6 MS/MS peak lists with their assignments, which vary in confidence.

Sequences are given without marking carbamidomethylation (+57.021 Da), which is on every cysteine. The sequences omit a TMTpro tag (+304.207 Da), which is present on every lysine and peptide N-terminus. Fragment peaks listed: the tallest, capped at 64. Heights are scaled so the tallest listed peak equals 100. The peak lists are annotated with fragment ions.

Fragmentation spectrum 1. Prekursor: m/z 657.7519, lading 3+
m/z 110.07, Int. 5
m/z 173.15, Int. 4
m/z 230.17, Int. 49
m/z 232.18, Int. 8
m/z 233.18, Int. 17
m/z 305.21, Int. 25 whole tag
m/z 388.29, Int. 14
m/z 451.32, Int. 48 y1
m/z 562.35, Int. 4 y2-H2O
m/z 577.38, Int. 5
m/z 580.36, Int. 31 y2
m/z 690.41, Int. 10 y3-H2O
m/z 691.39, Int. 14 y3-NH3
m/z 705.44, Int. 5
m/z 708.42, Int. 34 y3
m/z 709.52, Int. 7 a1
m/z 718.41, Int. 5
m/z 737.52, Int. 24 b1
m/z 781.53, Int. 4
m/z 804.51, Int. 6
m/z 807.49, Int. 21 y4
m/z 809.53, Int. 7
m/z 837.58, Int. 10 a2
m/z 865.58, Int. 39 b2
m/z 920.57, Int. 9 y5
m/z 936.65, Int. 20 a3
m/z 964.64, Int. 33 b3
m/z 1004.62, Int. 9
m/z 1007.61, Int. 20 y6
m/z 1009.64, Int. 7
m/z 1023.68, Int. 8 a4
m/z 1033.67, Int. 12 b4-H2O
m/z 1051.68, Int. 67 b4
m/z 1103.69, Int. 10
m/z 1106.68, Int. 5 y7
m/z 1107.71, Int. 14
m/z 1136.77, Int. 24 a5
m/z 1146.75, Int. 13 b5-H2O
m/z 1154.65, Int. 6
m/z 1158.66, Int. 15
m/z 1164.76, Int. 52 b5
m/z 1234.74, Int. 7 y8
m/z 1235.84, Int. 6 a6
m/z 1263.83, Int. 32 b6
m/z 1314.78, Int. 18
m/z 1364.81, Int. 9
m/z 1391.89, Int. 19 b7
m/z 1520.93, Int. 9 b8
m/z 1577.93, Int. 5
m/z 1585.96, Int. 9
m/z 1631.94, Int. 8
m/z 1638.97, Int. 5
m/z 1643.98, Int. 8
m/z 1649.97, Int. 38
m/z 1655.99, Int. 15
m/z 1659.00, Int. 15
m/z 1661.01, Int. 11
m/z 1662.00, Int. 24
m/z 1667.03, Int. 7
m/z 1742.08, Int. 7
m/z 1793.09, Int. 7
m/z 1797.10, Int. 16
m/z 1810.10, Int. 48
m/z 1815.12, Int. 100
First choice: KQVSLVQEK
How sure: near certain
Calculated mass: 1970.2346 Da

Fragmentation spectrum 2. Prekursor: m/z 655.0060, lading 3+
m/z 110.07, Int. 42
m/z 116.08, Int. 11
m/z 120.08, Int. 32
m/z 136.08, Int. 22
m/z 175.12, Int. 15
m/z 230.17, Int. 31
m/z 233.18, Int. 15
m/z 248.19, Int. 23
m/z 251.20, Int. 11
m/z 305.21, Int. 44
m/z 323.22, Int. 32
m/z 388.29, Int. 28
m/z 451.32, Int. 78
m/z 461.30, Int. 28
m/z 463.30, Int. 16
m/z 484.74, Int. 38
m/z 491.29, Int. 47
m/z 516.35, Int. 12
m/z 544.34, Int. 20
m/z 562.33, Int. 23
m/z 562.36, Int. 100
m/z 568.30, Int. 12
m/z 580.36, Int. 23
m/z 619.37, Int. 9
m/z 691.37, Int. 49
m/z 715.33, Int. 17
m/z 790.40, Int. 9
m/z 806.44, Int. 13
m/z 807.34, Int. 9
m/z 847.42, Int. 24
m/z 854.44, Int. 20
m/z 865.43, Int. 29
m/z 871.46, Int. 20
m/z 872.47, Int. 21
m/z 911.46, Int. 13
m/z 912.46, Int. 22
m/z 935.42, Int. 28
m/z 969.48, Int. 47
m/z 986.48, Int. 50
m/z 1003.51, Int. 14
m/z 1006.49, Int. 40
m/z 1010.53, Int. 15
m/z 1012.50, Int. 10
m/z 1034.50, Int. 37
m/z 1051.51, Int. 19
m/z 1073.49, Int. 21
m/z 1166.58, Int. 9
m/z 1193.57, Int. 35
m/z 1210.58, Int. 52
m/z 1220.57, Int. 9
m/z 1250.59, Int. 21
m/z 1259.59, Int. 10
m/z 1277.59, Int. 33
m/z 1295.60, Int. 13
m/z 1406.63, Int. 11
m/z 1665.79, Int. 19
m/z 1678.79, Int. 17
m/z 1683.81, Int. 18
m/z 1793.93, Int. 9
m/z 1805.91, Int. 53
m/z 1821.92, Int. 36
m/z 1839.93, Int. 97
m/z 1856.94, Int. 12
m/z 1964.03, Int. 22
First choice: no confident match

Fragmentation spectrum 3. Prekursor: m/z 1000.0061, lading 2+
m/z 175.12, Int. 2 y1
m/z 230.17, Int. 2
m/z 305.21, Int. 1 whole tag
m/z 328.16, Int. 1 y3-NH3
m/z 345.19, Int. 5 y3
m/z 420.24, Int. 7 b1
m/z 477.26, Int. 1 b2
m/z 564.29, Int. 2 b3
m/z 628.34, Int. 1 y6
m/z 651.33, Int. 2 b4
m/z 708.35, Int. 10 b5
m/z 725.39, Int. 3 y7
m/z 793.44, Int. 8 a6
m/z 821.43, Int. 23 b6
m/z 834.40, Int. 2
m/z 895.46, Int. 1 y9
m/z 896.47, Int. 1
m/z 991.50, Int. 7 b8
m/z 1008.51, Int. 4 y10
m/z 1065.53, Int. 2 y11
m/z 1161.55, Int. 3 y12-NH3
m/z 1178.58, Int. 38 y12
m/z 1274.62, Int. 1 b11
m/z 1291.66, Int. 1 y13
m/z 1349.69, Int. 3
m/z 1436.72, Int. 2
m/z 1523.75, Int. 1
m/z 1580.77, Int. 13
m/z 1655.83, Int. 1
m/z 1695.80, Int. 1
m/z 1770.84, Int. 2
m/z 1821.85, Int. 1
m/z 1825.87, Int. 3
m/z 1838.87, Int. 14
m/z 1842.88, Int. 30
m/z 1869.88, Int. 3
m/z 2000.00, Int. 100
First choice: DGSSGIP(ox)GP(ox)P(ox)GPP(ox)GLP(ox)GR
How sure: likely

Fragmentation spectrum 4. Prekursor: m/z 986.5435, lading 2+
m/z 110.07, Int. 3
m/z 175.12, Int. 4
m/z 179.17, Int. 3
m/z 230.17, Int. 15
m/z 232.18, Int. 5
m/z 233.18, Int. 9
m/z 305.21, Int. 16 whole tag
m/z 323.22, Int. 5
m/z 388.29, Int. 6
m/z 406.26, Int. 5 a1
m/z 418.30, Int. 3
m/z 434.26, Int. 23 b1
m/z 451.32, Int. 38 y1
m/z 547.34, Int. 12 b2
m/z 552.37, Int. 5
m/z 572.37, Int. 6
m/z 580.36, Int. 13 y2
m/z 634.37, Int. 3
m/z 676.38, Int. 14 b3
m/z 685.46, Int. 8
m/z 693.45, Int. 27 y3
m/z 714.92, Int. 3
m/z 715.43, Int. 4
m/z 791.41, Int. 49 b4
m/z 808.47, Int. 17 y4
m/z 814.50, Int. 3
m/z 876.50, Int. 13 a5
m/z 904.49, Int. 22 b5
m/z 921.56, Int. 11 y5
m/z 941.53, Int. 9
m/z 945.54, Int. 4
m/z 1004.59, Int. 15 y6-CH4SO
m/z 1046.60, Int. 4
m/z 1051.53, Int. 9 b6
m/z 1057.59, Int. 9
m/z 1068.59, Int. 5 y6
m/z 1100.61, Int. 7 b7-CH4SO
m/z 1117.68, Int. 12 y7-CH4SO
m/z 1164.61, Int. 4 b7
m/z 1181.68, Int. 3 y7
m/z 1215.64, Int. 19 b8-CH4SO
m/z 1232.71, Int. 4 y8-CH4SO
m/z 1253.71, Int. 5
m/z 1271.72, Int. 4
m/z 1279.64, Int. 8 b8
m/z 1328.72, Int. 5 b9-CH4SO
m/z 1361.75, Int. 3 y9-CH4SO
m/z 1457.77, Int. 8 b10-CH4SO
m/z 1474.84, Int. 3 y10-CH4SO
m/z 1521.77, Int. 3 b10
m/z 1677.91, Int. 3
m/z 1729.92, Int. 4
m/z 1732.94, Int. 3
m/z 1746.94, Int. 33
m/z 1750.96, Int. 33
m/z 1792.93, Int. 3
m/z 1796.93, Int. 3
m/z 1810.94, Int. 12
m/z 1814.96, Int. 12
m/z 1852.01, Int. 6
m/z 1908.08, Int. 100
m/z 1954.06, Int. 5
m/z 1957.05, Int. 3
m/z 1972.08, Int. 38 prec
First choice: ELEDIM(ox)IDLEK
How sure: near certain
Calculated mass: 1971.0731 Da

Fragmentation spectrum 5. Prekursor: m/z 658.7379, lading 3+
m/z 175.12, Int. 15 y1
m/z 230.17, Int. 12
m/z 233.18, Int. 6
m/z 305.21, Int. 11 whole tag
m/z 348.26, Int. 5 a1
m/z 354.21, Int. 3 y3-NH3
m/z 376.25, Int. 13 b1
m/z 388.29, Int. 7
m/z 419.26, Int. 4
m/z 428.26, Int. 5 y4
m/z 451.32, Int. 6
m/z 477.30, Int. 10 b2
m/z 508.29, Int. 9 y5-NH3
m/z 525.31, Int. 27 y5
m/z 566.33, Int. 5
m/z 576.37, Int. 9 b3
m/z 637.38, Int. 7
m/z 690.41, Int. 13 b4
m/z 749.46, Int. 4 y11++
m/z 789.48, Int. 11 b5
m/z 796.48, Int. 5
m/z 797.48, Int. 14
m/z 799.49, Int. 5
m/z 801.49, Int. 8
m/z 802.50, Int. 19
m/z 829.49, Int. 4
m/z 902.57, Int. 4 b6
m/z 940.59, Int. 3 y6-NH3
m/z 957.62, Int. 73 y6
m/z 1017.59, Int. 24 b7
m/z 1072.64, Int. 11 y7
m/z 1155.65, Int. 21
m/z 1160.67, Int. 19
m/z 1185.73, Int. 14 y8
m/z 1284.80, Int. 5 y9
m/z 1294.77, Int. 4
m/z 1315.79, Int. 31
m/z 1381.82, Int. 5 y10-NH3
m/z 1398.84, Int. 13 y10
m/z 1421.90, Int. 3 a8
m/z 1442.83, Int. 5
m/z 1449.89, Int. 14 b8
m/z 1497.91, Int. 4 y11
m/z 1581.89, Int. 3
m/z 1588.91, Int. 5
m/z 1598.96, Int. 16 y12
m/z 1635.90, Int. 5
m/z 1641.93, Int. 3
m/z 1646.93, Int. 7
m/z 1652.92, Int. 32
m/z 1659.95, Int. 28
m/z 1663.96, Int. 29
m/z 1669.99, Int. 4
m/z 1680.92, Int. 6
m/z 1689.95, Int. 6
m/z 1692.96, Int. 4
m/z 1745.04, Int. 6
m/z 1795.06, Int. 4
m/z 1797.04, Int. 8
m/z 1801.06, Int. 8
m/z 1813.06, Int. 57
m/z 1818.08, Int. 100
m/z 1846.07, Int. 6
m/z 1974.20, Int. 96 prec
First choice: ATVNVLDKPGPVR
How sure: near certain
Calculated mass: 1973.1919 Da

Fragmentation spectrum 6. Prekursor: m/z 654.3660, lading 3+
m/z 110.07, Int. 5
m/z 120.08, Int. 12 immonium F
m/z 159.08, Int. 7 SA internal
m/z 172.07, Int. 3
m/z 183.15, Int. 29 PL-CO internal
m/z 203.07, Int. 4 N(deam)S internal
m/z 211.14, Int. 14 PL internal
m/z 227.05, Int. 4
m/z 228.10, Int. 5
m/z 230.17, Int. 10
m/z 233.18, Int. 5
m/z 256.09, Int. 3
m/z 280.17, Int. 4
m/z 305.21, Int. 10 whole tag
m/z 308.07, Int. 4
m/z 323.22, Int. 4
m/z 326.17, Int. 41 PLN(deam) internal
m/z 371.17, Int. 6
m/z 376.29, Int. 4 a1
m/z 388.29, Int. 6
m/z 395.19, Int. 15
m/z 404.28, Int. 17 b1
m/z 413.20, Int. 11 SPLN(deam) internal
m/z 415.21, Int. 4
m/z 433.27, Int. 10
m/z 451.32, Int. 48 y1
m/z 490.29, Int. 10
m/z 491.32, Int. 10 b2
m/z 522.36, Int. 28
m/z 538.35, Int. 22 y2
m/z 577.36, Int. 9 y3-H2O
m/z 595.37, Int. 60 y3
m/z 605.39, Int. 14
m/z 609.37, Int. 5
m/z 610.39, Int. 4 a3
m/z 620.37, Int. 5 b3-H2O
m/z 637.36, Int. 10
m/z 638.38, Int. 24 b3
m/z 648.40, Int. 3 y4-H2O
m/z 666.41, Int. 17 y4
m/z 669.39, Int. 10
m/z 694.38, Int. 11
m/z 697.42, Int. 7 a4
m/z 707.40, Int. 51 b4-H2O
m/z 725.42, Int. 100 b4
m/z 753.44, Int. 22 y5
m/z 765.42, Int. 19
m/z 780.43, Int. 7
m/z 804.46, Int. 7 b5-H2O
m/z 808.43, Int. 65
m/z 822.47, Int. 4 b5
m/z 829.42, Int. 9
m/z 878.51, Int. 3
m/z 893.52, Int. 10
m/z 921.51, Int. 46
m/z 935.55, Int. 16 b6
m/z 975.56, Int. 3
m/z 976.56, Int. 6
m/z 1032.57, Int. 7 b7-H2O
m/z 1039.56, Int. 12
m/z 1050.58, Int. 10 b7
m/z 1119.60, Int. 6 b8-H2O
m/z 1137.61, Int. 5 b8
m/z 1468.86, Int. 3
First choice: VSFSPLN(deam)SASAGSK
How sure: near certain
Calculated mass: 1960.0763 Da

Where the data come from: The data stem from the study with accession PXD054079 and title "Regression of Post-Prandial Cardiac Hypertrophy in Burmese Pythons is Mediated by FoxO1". Sample organism: Python bivittatus. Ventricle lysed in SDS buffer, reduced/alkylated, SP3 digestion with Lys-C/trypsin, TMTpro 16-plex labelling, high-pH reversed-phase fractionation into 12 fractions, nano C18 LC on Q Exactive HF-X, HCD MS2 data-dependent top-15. Proteolysis: trypsin. The instrument in this experiment was Q Exactive HF-X. Where isotope peaks gave a fragment's charge, it was converted to its singly charged m/z.